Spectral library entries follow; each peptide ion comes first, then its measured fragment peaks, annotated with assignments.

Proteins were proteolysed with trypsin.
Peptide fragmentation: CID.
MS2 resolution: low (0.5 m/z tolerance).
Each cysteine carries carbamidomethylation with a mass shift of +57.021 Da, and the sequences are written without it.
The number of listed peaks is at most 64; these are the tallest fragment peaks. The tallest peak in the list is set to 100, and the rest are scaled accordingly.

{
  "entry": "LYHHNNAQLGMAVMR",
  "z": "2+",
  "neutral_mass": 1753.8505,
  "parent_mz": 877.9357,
  "ms2": [[434.1, 24], [470.2, 25], [471.0, 20], [579.0, 17], [587.1, 17], [646.0, 22], [653.6, 18], [662.2, 44], [664.1, 24], [665.1, 21], [671.7, 36, "y12 2+"], [677.4, 26], [691.3, 33], [694.1, 18], [695.9, 19], [721.0, 23], [722.4, 18], [731.4, 41], [740.0, 80, "y13 2+"], [751.2, 24], [777.2, 32, "y7"], [779.1, 28], [797.1, 49], [806.9, 39], [810.8, 19], [812.5, 18], [814.7, 38], [816.8, 21], [818.3, 33], [820.5, 54], [821.3, 53, "y14 2+"], [823.9, 46], [825.1, 83], [825.7, 58], [827.1, 20], [828.5, 35], [829.5, 99], [830.7, 34], [834.8, 50], [839.3, 28], [843.2, 41], [845.4, 55], [850.9, 27], [851.7, 18], [857.1, 43], [858.1, 43], [859.1, 64], [860.2, 100], [868.1, 44], [888.4, 20, "y8-NH3"], [931.5, 48], [984.2, 22], [995.9, 38], [1022.4, 19], [1045.4, 25], [1091.5, 52, "b9"], [1148.3, 22], [1198.8, 18], [1204.3, 32, "y11"], [1205.4, 37], [1244.4, 18], [1341.5, 54, "y12"], [1342.5, 26, "y12 iso1"], [1580.5, 26]]
}
Reliability: confident, 99%